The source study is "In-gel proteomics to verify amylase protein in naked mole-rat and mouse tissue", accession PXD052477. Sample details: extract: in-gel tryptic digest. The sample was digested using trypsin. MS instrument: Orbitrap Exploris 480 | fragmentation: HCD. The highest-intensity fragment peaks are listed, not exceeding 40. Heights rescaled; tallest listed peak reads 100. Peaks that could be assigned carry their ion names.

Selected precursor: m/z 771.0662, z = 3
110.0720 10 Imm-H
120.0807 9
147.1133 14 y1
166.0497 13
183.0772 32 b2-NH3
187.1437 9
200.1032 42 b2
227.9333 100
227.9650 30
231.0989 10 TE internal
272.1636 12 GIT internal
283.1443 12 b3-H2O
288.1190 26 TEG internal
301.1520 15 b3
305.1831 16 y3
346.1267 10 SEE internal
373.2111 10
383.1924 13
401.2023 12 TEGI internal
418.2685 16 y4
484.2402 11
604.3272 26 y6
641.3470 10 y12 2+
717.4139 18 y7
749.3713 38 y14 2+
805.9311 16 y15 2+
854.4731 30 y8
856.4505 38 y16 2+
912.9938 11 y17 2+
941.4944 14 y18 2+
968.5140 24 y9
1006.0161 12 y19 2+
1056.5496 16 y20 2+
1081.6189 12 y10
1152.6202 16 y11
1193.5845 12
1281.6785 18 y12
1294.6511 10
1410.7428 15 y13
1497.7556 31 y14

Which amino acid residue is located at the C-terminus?
Lysine, symbol K.

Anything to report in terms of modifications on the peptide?
No, there is none to report.

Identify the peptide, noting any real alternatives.
1. AQTEGITISEEALNHLGEIGTK (firm)

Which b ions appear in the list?
b2 and b3.

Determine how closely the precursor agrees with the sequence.
The m/z calculates to 771.0640, so the error is +2.8 ppm.

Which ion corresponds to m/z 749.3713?
m/z 749.3713: y14 2+, the last 14 residues (SEEALNHLGEIGTK), charge 2+.

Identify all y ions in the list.
y1, y3, y4, y6, y7, y8, y9, y10, y11, y12, y13, y14, y15, y16, y17, y18, y19 and y20.